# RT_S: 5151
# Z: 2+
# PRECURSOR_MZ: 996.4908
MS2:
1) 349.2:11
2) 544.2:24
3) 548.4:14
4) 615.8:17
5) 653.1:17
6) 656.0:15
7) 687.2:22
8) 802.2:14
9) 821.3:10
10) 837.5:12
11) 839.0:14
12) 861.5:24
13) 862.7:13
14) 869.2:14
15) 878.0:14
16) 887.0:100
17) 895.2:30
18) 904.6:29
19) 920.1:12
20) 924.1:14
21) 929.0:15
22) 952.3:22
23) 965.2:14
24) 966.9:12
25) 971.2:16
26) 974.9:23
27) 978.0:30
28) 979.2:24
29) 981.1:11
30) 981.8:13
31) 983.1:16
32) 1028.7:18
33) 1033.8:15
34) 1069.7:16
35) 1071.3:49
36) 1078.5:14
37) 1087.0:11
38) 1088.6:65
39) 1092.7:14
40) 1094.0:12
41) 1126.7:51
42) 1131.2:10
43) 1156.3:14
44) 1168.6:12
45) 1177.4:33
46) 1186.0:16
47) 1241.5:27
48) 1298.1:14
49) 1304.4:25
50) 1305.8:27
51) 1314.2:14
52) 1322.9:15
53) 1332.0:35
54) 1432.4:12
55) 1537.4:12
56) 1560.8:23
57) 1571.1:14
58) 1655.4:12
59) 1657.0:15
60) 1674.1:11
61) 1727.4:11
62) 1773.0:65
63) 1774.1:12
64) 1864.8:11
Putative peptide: VFDWIEANLSEQQIVSN
Probability: 0.99
Mods: none
Formula: C89H134N22O30
Calculated monoisotopic mass: 1990.9636 Da
Error: +1.7 ppm
Matched intensity: 21%
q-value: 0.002
From protein: Eukaryotic translation initiation factor 4 gamma 1 (EIF4G1, Q04637)
Position in protein: 1460-1476
Taxon: Homo sapiens
Peak identities: 1088.6 = b9+ | 1773.0 = b15+ | 1332.0 = y12+ | 904.6 = y8+ | 861.5 = b7+ | 1560.8 = b13+ | 1657.0 = b14-NH3+ | 548.4 = b4+ | 1774.1 = b15+ iso1

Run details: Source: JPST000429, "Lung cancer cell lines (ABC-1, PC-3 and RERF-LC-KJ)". Organism(s): Homo sapiens. Sample conditions: strain: PC-3; material: cells; health: lung adenocarcinoma. Protein digestion was performed with trypsin. MS instrument: LTQ Orbitrap | fragmentation: CID. The fragment scans are low resolution (about ±0.5 m/z).